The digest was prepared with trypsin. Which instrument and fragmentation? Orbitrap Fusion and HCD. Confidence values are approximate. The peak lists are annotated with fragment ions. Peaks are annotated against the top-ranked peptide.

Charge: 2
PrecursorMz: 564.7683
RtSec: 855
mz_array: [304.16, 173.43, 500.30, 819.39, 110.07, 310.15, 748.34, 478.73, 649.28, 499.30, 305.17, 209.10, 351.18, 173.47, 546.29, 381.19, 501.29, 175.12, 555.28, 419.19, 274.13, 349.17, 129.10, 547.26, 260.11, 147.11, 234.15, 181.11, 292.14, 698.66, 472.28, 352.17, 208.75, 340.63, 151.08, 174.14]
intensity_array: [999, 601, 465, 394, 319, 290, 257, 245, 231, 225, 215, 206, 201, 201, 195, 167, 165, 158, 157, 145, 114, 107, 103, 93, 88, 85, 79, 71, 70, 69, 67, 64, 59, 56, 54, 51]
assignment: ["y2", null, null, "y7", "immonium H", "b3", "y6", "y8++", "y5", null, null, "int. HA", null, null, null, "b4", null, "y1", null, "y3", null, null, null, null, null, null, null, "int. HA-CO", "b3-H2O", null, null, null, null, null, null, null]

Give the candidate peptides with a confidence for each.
{"ATHAVTEN(deam)ER": "confident"}

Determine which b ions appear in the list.
b3 and b4.

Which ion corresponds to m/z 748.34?
The ion y6 gives the peak at m/z 748.34; it corresponds to the last 6 residues (VTENER), charge 1+.

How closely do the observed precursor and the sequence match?
Using the theoretical m/z of 564.7676, one obtains an error of +1.2 ppm.